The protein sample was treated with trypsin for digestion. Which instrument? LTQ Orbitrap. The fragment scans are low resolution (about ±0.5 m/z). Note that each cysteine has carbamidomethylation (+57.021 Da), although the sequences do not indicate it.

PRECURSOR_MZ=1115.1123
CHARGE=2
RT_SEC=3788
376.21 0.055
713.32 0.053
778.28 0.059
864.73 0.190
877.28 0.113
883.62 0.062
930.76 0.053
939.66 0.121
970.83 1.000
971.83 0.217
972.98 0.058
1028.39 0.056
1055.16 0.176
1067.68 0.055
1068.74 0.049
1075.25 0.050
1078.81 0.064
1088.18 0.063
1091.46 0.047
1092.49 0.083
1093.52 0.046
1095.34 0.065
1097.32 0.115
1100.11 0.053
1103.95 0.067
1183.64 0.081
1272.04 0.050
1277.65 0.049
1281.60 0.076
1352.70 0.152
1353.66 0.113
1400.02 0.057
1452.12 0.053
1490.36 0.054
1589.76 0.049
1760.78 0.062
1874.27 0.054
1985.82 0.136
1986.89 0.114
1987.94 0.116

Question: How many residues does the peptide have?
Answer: The peptide has 20 residues.

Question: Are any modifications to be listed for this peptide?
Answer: Negative.

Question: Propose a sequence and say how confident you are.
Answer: SSDPDYLVAVDKWLAVLLPK, 99%

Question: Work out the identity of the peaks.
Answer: 778.28 = b7, 864.73 = y15^2, 877.28 = b8, 939.66 = y8, 970.83 = y17^2, 1067.68 = y9, 1281.60 = y11, 1352.70 = y12, 1353.66 = y12 M+1, 1589.76 = b14, 1985.82 = b18, 1986.89 = b18 M+1

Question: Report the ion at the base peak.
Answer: Identity of m/z 970.83: y17^2 - the last 17 residues (PDYLVAVDKWLAVLLPK), charge 2+.

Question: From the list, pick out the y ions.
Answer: y8, y9, y11, y12, y15 and y17.